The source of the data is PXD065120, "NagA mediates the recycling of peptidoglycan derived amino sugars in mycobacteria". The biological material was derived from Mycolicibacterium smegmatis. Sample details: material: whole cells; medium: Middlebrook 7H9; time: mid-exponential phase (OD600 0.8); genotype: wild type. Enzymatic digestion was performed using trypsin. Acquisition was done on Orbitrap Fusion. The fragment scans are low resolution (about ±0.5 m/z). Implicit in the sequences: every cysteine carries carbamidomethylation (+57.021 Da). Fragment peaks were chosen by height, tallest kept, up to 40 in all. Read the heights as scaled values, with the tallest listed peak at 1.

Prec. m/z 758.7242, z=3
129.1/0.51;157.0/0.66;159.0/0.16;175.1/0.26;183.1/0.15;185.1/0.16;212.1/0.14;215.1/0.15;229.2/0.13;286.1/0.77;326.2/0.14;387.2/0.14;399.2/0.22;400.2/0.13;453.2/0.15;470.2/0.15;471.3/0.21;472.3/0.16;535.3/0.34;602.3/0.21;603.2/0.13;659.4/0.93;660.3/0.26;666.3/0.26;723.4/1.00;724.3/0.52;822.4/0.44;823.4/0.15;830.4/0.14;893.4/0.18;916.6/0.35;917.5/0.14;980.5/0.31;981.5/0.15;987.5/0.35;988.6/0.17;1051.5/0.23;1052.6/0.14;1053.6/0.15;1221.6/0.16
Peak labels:
mz,ion
175.1,y1
159.0,y3++
535.3,y5
666.3,y6
723.4,y7
822.4,y8
893.4,y9
980.5,y10
1051.5,y11
1221.6,y13
157.0,b2
286.1,b3
399.2,b4
1053.6,b11
229.2,y2-NH3
602.3,y13-H2O++
129.1,a2
724.3,y7 isotope
823.4,y8 isotope
981.5,y10 isotope
1052.6,y11 isotope
Sequence: GVEITTGPLGQGLASAVGMAM(ox)AAR (fairly high, 95%)
Chemical formula: C95H164N28O32S2; Precursor error: -0.0 ppm; Intensity explained: 63%; Bonds covered: 13 of 23; Protein match: Transketolase (tkt, A0QWY0); Species: Mycolicibacterium smegmatis; Observed mass: 2273.151 Da; Order not shown by the fragments: G1-V2, T5-Q11, G12-L13, A20-M21